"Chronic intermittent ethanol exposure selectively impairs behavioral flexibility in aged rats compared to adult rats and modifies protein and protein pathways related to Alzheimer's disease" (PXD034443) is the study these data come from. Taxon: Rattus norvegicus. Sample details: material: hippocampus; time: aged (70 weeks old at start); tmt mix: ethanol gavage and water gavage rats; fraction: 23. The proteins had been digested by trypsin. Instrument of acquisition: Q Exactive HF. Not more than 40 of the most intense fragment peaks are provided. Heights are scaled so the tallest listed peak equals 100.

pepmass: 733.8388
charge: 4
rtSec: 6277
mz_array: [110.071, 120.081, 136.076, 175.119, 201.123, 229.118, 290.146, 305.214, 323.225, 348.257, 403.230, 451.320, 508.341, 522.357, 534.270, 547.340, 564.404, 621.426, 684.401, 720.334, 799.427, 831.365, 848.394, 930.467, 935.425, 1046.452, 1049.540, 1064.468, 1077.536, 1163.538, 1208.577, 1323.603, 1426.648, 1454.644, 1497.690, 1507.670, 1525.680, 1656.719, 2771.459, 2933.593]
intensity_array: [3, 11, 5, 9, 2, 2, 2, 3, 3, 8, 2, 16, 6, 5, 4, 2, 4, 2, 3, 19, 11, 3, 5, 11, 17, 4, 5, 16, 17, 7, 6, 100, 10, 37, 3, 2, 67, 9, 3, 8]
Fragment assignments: 110.071: imm(H) | 120.081: imm(F) | 175.119: y(1) | 201.123: int(VE-CO) | 229.118: int(VE) | 290.146: y(2) | 305.214: cleaved tag | 403.230: y(3) | 534.270: y(4) | 547.340: b(2) | 684.401: b(3) | 720.334: y(6) | 799.427: b(4) | 831.365: y(7)-NH3 | 848.394: y(7) | 930.467: b(5) | 935.425: y(8) | 1046.452: y(9)-H2O | 1049.540: a(6) | 1064.468: y(9) | 1077.536: b(6) | 1163.538: y(10) | 1208.577: b(7) | 1323.603: b(8) | 1426.648: a(9) | 1454.644: b(9) | 1497.690: a(10) | 1507.670: b(10)-H2O | 1525.680: b(10) | 1656.719: b(11)
Best hit: [+304.2071]-ELHDMFMDMAMLVESQGEMIDR (almost certain, 99%)
Modified residues: a TMTpro tag on the N-terminus
Share of listed intensity explained: 87%
Cleavages seen: 19 of 21
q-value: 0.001
From protein: Syntaxin-1A (Stx1a, P32851)
Order not fixed by the main ion series: E1-L2, G17-E18